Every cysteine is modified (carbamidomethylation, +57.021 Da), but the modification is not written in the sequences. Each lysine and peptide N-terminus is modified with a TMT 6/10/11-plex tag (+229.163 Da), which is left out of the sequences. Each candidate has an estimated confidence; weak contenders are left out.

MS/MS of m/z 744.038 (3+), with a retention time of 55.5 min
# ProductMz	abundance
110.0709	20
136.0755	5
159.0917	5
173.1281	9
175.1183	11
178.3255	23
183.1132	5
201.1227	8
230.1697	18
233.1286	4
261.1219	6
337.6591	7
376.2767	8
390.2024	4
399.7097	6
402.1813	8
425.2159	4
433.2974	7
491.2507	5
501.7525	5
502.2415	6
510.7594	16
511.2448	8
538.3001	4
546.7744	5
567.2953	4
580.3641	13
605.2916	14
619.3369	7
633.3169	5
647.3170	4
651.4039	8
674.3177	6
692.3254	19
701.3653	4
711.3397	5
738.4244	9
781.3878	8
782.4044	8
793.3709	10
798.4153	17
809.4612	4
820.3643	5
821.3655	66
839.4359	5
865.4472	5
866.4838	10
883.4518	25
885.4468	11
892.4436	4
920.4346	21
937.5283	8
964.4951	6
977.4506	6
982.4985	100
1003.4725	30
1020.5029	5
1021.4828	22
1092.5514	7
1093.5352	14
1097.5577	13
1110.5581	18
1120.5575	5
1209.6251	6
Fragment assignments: [(175.1183, "y1 +R"), (425.2159, "y3 +SY"), (538.3001, "y4 +L"), (701.3653, "y5 +Y"), (798.4153, "y6 +P"), (399.7097, "y6(2+)"), (885.4468, "y7 +S"), (982.4985, "y8 +P"), (1110.5581, "y9 +Q"), (1209.6251, "y10 +V"), (390.2024, "b1 +C"), (491.2507, "b2 +T"), (605.2916, "b3 +N"), (692.3254, "b4 +S"), (821.3655, "b5 +E"), (920.4346, "b6 +V"), (1021.4828, "b7 +T"), (1120.5575, "b8 +V"), (781.3878, "y6-17"), (964.4951, "y8-18"), (1092.5514, "y9-18"), (1093.5352, "y9-17"), (546.7744, "y9-18(2+)"), (674.3177, "b4-18"), (1003.4725, "b7-18"), (793.3709, "a5"), (892.4436, "a6"), (173.1281, "int(VT-28)"), (183.1132, "int(VT-18)"), (201.1227, "int(VT)"), (233.1286, "int(PY-28)"), (261.1219, "int(PY)"), (136.0755, "immonium Y"), (230.1697, "intact tag")]
Shortlist:
1. CTNSEVTVQPSPYLSYR (99%)
Modified residues: only the fixed ones | Chemical formula: C94[13C]4H153N24[15N]O32S | Theoretical neutral mass: 2229.0939 Da | Intensity explained: 65% | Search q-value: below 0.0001 | Taxon: Homo sapiens | Precursor neutral mass: 2229.092 Da | Residues whose order the peaks leave open: S15-Y16
Likely also present: QFNYTHICAGASAFGK (3+, m/z 744.05): y1 376.2767, y2 433.2974, y3 580.3641, b3 619.3369, y4 651.4039, b4 782.4044, b5 883.4518, y8 937.5283, y9 1097.5577

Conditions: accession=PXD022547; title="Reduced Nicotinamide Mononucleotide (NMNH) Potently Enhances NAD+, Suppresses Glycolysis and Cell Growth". The specimen is from Homo sapiens. Conditions of this sample: material: cultured cells. The sample was digested using trypsin. MS2 spectra: HCD, acquired on Orbitrap Fusion Lumos.